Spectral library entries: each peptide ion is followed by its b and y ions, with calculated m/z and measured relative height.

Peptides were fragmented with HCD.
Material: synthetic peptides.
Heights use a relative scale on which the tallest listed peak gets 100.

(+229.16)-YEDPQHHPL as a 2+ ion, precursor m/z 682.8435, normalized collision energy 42
Mz:229.155 | intensity:27 | assignment:y2
Mz:366.214 | intensity:3 | assignment:y3
Mz:393.234 | intensity:12 | assignment:b1
Mz:500.240 | intensity:4 | assignment:b6^2
Mz:522.276 | intensity:15 | assignment:b2
Mz:637.303 | intensity:100 | assignment:b3
Mz:734.356 | intensity:8 | assignment:b4
Mz:862.414 | intensity:41 | assignment:b5
Mz:999.473 | intensity:6 | assignment:b6

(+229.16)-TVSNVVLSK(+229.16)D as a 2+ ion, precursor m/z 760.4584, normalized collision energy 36
Mz:331.218 | intensity:99 | assignment:b1
Mz:430.286 | intensity:60 | assignment:b2
Mz:491.303 | intensity:33 | assignment:y2
Mz:517.318 | intensity:40 | assignment:b3
Mz:578.335 | intensity:86 | assignment:y3
Mz:631.361 | intensity:86 | assignment:b4
Mz:691.419 | intensity:89 | assignment:y4
Mz:693.940 | intensity:44 | assignment:b9^2
Mz:730.430 | intensity:100 | assignment:b5
Mz:790.487 | intensity:69 | assignment:y5
Mz:829.498 | intensity:100 | assignment:b6
Mz:889.556 | intensity:22 | assignment:y6
Mz:942.582 | intensity:46 | assignment:b7
Mz:1003.599 | intensity:19 | assignment:y7
Mz:1029.614 | intensity:15 | assignment:b8
Mz:1090.631 | intensity:47 | assignment:y8
Mz:1189.699 | intensity:21 | assignment:y9

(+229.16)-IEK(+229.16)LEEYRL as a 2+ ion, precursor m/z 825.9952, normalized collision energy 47
Mz:288.203 | intensity:20 | assignment:y2
Mz:343.254 | intensity:84 | assignment:b1
Mz:451.266 | intensity:71 | assignment:y3
Mz:471.823 | intensity:7 | assignment:b4^2
Mz:472.297 | intensity:100 | assignment:b2
Mz:536.344 | intensity:18 | assignment:b5^2
Mz:580.309 | intensity:24 | assignment:y4
Mz:600.866 | intensity:18 | assignment:b6^2
Mz:709.352 | intensity:19 | assignment:y5
Mz:822.436 | intensity:7 | assignment:y6
Mz:829.555 | intensity:24 | assignment:b3
Mz:942.639 | intensity:8 | assignment:b4
Mz:1071.681 | intensity:16 | assignment:b5
Mz:1179.693 | intensity:12 | assignment:y7
Mz:1200.724 | intensity:7 | assignment:b6
Mz:1308.736 | intensity:10 | assignment:y8
Mz:1363.787 | intensity:17 | assignment:b7

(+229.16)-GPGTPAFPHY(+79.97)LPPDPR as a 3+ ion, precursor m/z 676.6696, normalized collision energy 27
Mz:175.119 | intensity:3 | assignment:y1
Mz:272.172 | intensity:100 | assignment:y2
Mz:542.314 | intensity:2 | assignment:b4
Mz:546.295 | intensity:3 | assignment:b9^2
Mz:581.304 | intensity:2 | assignment:y5
Mz:586.268 | intensity:4 | assignment:y9^2
Mz:667.810 | intensity:17 | assignment:b10^2
Mz:710.403 | intensity:3 | assignment:b6
Mz:724.352 | intensity:26 | assignment:b11^2
Mz:772.879 | intensity:1 | assignment:b12^2
Mz:857.472 | intensity:6 | assignment:b7
Mz:878.919 | intensity:36 | assignment:b14^2
Mz:1447.697 | intensity:2 | assignment:b11

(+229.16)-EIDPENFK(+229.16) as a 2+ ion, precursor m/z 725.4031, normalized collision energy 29
Mz:359.213 | intensity:14 | assignment:b1
Mz:376.276 | intensity:7 | assignment:y1
Mz:472.297 | intensity:10 | assignment:b2
Mz:523.344 | intensity:4 | assignment:y2
Mz:587.324 | intensity:100 | assignment:b3
Mz:637.387 | intensity:7 | assignment:y3
Mz:766.430 | intensity:1 | assignment:y4
Mz:813.419 | intensity:4 | assignment:b5
Mz:863.482 | intensity:90 | assignment:y5
Mz:927.462 | intensity:2 | assignment:b6
Mz:978.509 | intensity:10 | assignment:y6
Mz:1074.531 | intensity:3 | assignment:b7
Mz:1091.593 | intensity:6 | assignment:y7

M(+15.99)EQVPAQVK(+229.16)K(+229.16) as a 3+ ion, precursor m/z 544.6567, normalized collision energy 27
Mz:277.085 | intensity:5 | assignment:b2
Mz:367.270 | intensity:1 | assignment:y2^2
Mz:405.144 | intensity:12 | assignment:b3
Mz:416.805 | intensity:1 | assignment:y3^2
Mz:480.834 | intensity:1 | assignment:y4^2
Mz:504.212 | intensity:9 | assignment:b4
Mz:516.352 | intensity:2 | assignment:y5^2
Mz:564.879 | intensity:100 | assignment:y6^2
Mz:614.413 | intensity:14 | assignment:y7^2
Mz:678.442 | intensity:10 | assignment:y8^2
Mz:742.964 | intensity:2 | assignment:y9^2

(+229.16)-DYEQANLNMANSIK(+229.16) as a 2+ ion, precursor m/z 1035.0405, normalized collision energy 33
Mz:345.197 | intensity:46 | assignment:b1
Mz:376.276 | intensity:100 | assignment:y1
Mz:489.360 | intensity:15 | assignment:y2
Mz:508.260 | intensity:15 | assignment:b2
Mz:576.392 | intensity:23 | assignment:y3
Mz:637.303 | intensity:38 | assignment:b3
Mz:690.435 | intensity:23 | assignment:y4
Mz:761.472 | intensity:15 | assignment:y5
Mz:765.362 | intensity:38 | assignment:b4
Mz:836.399 | intensity:23 | assignment:b5
Mz:892.512 | intensity:15 | assignment:y6
Mz:950.442 | intensity:31 | assignment:b6
Mz:1006.555 | intensity:31 | assignment:y7
Mz:1063.526 | intensity:15 | assignment:b7
Mz:1119.639 | intensity:15 | assignment:y8
Mz:1177.569 | intensity:15 | assignment:b8
Mz:1233.682 | intensity:15 | assignment:y9
Mz:1304.719 | intensity:8 | assignment:y10
Mz:1308.609 | intensity:8 | assignment:b9

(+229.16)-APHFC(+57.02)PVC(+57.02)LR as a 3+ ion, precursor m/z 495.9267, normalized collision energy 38
Mz:175.119 | intensity:31 | assignment:y1
Mz:268.163 | intensity:72 | assignment:b3^2
Mz:288.203 | intensity:6 | assignment:y2
Mz:301.207 | intensity:80 | assignment:b1
Mz:322.681 | intensity:10 | assignment:y5^2
Mz:341.697 | intensity:9 | assignment:b4^2
Mz:398.260 | intensity:52 | assignment:b2
Mz:421.713 | intensity:9 | assignment:b5^2
Mz:448.234 | intensity:17 | assignment:y3
Mz:535.319 | intensity:82 | assignment:b3
Mz:547.302 | intensity:14 | assignment:y4
Mz:644.355 | intensity:100 | assignment:y5
Mz:682.387 | intensity:8 | assignment:b4
Mz:804.385 | intensity:35 | assignment:y6
Mz:951.454 | intensity:22 | assignment:y7

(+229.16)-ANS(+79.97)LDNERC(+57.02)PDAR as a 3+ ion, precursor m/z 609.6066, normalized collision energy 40
Mz:175.119 | intensity:16 | assignment:y1
Mz:246.156 | intensity:100 | assignment:y2
Mz:301.207 | intensity:6 | assignment:b1
Mz:387.687 | intensity:2 | assignment:y6^2
Mz:415.250 | intensity:6 | assignment:b2
Mz:452.209 | intensity:1 | assignment:y7^2
Mz:458.236 | intensity:6 | assignment:y4
Mz:509.230 | intensity:9 | assignment:y8^2
Mz:618.266 | intensity:6 | assignment:y5
Mz:623.286 | intensity:2 | assignment:y10^2